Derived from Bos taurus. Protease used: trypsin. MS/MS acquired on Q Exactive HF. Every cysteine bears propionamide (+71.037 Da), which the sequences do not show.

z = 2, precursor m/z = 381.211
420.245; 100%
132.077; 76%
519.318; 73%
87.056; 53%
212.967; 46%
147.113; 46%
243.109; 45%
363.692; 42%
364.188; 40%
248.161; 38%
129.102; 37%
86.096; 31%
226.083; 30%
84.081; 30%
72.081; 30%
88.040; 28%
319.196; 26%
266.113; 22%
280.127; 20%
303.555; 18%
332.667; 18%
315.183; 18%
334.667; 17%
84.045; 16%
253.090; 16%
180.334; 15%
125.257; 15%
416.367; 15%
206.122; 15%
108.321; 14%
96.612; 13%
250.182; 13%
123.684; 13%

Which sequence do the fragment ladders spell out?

For the precursor at m/z 381.211 in charge state 2+, the neutral mass is 760.407 Da.

Start at 19.018 (water plus a proton) and follow the y series from the C-terminus:
y1 147.113: +128.095 = K
y2 248.161: +101.048 = T
y3 319.196: +71.035 = A
y4 420.245: +101.049 = T
y5 519.318: +99.073 = V
Step from the last y ion to MH+: 242.10 = possibly N + Q (order not shown)

The steps fix [242.10]VTATK, where a mass stands for residues that they leave open.

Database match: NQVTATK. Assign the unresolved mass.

- NQ: calculated 242.102, observed 242.10
Peptide mass: 760.408 Da (calculated).

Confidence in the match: secure, 99%
Annotation:
72.081  imm V
84.045  imm Q-NH3
84.081  imm K-NH3
87.056  a1
129.102  y1-H2O
147.113  y1
226.083  b2-NH3
243.109  b2
248.161  y2
315.183  y6-H2O++
319.196  y3
420.245  y4
519.318  y5